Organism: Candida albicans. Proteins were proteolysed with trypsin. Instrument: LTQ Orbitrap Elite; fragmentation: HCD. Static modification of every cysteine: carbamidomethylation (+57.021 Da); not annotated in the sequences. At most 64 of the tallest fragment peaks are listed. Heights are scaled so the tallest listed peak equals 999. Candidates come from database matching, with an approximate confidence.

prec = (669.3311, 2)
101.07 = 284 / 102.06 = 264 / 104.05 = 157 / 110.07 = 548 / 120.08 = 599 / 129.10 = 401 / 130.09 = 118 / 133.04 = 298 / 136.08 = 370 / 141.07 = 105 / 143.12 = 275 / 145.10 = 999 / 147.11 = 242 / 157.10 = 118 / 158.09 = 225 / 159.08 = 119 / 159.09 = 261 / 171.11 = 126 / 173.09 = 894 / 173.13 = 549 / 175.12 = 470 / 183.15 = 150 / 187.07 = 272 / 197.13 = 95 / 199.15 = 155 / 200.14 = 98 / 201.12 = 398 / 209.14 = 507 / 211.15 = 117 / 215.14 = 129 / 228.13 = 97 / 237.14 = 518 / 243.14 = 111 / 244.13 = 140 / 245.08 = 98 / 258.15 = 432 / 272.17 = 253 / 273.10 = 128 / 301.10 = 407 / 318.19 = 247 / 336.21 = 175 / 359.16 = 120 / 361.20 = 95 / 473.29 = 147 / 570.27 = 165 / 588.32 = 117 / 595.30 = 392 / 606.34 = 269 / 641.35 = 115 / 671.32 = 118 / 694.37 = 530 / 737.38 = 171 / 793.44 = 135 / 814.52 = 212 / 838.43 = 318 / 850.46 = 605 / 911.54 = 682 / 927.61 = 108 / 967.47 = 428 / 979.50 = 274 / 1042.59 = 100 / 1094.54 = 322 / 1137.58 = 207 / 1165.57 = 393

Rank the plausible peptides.
TAADEGVVSFWR (prob. 0.99)

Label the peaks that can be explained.
175.12 (y1), 361.20 (y2), 595.30 (y4), 694.37 (y5), 793.44 (y6), 850.46 (y7), 979.50 (y8), 1094.54 (y9), 1165.57 (y10), 173.09 (b2), 244.13 (b3), 359.16 (b4), 158.09 (y1-NH3), 145.10 (a2), 102.06 (E immonium), 120.08 (F immonium), 159.09 (W immonium)